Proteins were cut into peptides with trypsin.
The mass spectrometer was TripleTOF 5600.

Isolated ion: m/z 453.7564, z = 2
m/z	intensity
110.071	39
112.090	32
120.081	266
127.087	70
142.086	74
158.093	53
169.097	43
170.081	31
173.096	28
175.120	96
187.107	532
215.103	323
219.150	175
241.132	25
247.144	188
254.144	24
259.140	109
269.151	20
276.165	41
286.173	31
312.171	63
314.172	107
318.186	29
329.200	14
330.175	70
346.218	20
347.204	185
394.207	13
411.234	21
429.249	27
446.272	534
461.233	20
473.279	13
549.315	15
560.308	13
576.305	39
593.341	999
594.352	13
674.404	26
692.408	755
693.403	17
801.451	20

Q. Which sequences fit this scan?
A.
1. DVVFVATR - near certain, 99%

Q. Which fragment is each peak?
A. immonium F 120.081 | y1-NH3 158.093 | y1 175.120 | a2 187.107 | b2 215.103 | int. VF-CO 219.150 | int. VF 247.144 | y2-NH3 259.140 | y2 276.165 | a3 286.173 | b3 314.172 | y3-NH3 330.175 | y3 347.204 | y4-NH3 429.249 | y4 446.272 | b5 560.308 | y5 593.341 | y6-H2O 674.404 | y6 692.408

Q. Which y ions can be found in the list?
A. y1, y2, y3, y4, y5 and y6.

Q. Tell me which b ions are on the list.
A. b2, b3 and b5.